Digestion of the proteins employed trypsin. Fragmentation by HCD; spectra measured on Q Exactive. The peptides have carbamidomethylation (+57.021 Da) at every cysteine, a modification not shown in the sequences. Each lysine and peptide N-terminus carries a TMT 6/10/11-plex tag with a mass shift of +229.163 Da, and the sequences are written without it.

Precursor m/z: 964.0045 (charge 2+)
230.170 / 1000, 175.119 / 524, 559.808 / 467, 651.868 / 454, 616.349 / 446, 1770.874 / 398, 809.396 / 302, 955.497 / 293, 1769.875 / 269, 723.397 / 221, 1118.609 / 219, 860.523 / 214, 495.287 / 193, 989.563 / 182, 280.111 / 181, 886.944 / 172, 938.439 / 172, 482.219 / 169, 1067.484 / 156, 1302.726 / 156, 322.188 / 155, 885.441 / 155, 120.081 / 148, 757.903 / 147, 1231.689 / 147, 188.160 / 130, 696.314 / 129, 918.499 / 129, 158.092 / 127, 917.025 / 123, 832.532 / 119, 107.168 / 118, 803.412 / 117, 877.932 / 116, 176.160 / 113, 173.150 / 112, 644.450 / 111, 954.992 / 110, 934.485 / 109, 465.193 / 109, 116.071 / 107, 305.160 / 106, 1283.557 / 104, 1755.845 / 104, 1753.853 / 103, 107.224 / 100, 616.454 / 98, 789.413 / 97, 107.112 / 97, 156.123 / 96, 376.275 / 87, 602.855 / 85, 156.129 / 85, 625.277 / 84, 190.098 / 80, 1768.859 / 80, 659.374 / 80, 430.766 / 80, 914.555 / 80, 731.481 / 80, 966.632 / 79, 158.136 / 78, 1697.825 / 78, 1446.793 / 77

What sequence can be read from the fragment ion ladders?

A precursor at m/z 964.0045 with charge 2+ means a neutral mass of 1925.994 Da.

y ladder as read from the C-terminus, with water plus a proton (19.018) as the base:
y1 175.119: +156.101 = R
y2 322.188: +147.069 = F
y3 482.219: +160.031 = C(+57.02)
y4 625.277: +143.058 = E(+14.02)
y5 696.314: +71.037 = A
y6 809.396: +113.082 = L/I
y7 938.439: +129.043 = E
y8 1067.484: +129.045 = E
y10 1283.557: +216.073 = possibly D + T, or E + S (order not shown)
Mass difference, last y ion to MH+: 643.44 = possibly G + K(+229.16), after taking off the terminal +229.16 (order not shown)

Starting from a proton (1.007), the b series reads from the N-terminus:
b2 644.450: +643.443 = possibly G + K(+229.16), after taking off the terminal +229.16 (order not shown)
b3 731.481: +87.031 = S
b4 860.523: +129.042 = E
b5 989.563: +129.040 = E
b6 1118.609: +129.046 = E
b7 1231.689: +113.080 = L/I
b8 1302.726: +71.037 = A

Sequence with mass gaps: <gap 643.443>SEEELAE[+14.0157]CFR. L is written for L/I.

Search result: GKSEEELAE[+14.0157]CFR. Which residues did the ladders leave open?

643.443 Da is [+229.1629]-GK[+229.1629], whose residues add up to 643.442.
Total: 1925.992 Da calculated, 1925.994 Da from the precursor.

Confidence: 90%
Ion assignments:
- imm(F), 120.08
- y1-NH3+, 158.09
- y1+, 175.12
- cleaved tag, 230.17
- y2-NH3+, 305.16
- y2+, 322.19
- y3-NH3+, 465.19
- y3+, 482.22
- b6++, 559.81
- b7++, 616.35
- a2+, 616.45
- y4+, 625.28
- b2+, 644.45
- b8++, 651.87
- y5+, 696.31
- b9++, 723.40
- b3+, 731.48
- b10++, 803.41
- y6+, 809.40
- a4+, 832.53
- b4+, 860.52
- y7+, 938.44
- p-H2O++, 954.99
- p-NH3++, 955.50
- b5+, 989.56
- y8+, 1067.48
- b6+, 1118.61
- b7+, 1231.69
- y10+, 1283.56
- b8+, 1302.73